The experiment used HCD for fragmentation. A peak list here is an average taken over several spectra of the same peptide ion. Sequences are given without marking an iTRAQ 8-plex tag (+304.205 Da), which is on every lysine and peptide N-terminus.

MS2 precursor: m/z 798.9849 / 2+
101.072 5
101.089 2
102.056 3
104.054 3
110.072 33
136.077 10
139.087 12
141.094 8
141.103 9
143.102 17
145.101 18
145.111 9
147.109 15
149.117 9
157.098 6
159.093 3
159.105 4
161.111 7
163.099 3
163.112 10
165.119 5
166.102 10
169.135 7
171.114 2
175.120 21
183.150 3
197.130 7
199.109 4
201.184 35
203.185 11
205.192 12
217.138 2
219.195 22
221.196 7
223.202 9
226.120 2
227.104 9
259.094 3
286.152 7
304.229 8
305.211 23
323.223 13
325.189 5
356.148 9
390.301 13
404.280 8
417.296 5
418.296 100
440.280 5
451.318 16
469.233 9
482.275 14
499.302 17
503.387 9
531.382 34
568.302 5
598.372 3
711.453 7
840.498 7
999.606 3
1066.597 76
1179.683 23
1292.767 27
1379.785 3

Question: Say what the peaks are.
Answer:
  175.120 y1+ +R
  499.302 y4+ +PVQ
  598.372 y5+ +V
  711.453 y6+ +L
  840.498 y7+ +E
  1066.597 y9+ +PE
  1179.683 y10+ +I
  418.296 b1+ +L
  531.382 b2+ +I
  999.606 b6+
  286.152 y2-NH3+
  482.275 y4-NH3+
  390.301 a1+
  503.387 a2+
  169.135 internal VP-CO
  197.130 internal VP
  199.109 internal PE-CO
  227.104 internal PE
  259.094 internal EE
  325.189 internal PVQ
  356.148 internal PEE
  469.233 internal IPEE
  568.302 internal PEELV
  101.072 Q immonium
  102.056 E immonium
  305.211 whole tag

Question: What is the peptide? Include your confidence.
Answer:
  LIPEELVPVQR - 99%

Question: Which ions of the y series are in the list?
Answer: y1, y4, y5, y6, y7, y9 and y10.

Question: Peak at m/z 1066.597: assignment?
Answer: m/z 1066.597 represents y9+, namely the last 9 residues (PEELVPVQR), charge 1+.